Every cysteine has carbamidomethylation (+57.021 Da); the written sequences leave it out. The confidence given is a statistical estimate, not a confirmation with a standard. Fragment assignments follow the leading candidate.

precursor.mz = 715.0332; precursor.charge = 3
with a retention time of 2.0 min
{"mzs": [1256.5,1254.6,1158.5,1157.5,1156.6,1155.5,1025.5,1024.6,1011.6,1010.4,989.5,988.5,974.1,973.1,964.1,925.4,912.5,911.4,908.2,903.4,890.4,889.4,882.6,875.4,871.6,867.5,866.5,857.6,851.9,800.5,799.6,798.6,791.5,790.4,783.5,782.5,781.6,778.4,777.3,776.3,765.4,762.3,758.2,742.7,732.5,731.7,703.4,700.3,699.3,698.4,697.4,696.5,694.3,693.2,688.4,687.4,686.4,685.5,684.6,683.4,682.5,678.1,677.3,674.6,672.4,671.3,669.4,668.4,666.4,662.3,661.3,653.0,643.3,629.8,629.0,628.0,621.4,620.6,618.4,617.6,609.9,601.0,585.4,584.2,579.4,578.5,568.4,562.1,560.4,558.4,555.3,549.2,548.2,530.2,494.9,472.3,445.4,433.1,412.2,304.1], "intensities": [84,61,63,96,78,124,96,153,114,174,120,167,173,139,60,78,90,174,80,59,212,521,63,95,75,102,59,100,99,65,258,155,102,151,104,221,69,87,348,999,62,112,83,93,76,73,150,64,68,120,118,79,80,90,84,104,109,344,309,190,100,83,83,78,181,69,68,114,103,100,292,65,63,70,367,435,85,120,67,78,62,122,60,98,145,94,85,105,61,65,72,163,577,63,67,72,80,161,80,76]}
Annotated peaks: 304.1 (y2), 412.2 (b4), 433.1 (y3), 530.2 (y4-H2O), 548.2 (y4), 549.2 (y4 13C), 560.4 (y9^2), 578.5 (b11^2), 584.2 (b6), 609.9 (y10^2), 628.0 (b12^2), 643.3 (y5-H2O), 661.3 (y5), 662.3 (y5 13C), 683.4 (b7), 684.6 (b13^2), 765.4 (b8-NH3), 776.3 (y6), 777.3 (y6 13C), 782.5 (b8), 783.5 (b8 13C), 798.6 (b15^2), 866.5 (y15^2), 889.4 (y7), 890.4 (y7 13C), 911.4 (b17-H2O^2), 925.4 (b9), 973.1 (y17^2), 988.5 (y8), 989.5 (y8 13C), 1024.6 (b10), 1025.5 (b10 13C), 1155.5 (b11), 1156.6 (b11 13C), 1254.6 (b12)
Potential peptides:
#1 VVNVGDVVE[+14.0157]VMVLDIDEER (0.90)
Mods: methylation on E9
Chemical formula: C92H155N23O33S
Precursor error: -4.7 ppm
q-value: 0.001
Order taken from the database: N3-V4, G5-D6, E18-R19

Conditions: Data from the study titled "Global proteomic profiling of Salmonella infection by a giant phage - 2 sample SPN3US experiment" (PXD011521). Enzyme: trypsin. Analysis was carried out on LTQ Orbitrap Velos. Fragment masses are of low resolution, good to about 0.5 m/z.